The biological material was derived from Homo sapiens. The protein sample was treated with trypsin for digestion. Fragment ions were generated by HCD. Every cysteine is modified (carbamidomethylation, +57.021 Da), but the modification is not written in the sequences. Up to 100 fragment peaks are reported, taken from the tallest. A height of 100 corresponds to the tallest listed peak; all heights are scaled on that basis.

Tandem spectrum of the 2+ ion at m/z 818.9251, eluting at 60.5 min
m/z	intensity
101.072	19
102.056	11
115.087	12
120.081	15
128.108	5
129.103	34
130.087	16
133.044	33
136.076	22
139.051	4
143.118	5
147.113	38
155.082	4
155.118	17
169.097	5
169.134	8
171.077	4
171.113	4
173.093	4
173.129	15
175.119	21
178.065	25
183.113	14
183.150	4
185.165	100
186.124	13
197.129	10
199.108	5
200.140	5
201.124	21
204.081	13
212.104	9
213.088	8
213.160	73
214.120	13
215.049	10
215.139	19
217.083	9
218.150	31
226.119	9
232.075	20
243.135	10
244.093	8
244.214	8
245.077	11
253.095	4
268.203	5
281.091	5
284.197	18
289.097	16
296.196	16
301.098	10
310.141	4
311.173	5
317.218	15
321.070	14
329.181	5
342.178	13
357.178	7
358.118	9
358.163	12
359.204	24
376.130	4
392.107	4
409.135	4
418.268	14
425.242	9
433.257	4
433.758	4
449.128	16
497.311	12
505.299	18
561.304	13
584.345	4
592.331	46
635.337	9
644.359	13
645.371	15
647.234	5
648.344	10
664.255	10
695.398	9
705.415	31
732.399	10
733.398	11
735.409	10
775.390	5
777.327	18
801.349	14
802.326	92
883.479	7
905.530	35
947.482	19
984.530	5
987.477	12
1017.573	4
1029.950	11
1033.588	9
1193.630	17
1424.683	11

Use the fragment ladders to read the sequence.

Neutral precursor mass: 1635.836 Da, from m/z 818.9251 at charge 2+.

With water plus a proton (19.018) as the starting point, the y ladder from the C-terminus reads:
y1 147.113: +128.095 = K
y2 218.150: +71.037 = A
y3 317.218: +99.068 = V
y4 418.268: +101.050 = T
y5 505.299: +87.031 = S
y6 592.331: +87.032 = S
y7 705.415: +113.084 = L/I
y9 905.530: +200.115 = a gap that fits L/I + S, or T + V (order open)
y10 1033.588: +128.058 = Q
y11 1193.630: +160.042 = C(+57.02)
y13 1424.683: +231.053 = a gap that fits A + C(+57.02) (order open)
Delta (MH+ - last y): 212.16 = a gap that fits L/I + V (order open)

b ladder as read from the N-terminus, with a proton (1.007) as the base:
b2 213.160: +212.153 = a gap that fits L/I + V (order open)
b3 284.197: +71.037 = A

From b 284.197, y 1193.630 and the neutral mass: 160.02 = C(+57.02)

What the steps support is (212.153 Da)ACCQ(200.115 Da)LSSTVAK; they leave the rest open. Read L as L or I.

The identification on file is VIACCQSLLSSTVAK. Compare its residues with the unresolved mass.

212.153: VI, 212.152 by calculation
200.115: SL, 200.116 by calculation
Whole peptide: calculated 1635.832 Da, measured 1635.836.

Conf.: 0.99
Labelled peaks: 147.113 [y1]; 218.150 [y2]; 317.218 [y3]; 418.268 [y4]; 505.299 [y5]; 592.331 [y6]; 705.415 [y7]; 905.530 [y9]; 1033.588 [y10]; 1193.630 [y11]; 1424.683 [y13]; 213.160 [b2]; 284.197 [b3]; 129.103 [y1-H2O]; 130.087 [y1-NH3]; 200.140 [y2-H2O]; 201.124 [y2-NH3]; 802.326 [b7-NH3]; 185.165 [a2]; 143.118 [internal-VA-CO]; 171.113 [internal-VA]; 204.081 [internal-AC-CO]; 232.075 [internal-AC]; 289.097 [internal-CQ]; 311.173 [internal-QSL-H2O]; 321.070 [internal-CC]; 329.181 [internal-QSL]; 358.118 [internal-CQS-H2O]; 376.130 [internal-CQS]; 392.107 [internal-ACC]; 449.128 [internal-CCQ]; 101.072 [imm(Q)]; 133.044 [imm(C(cam))]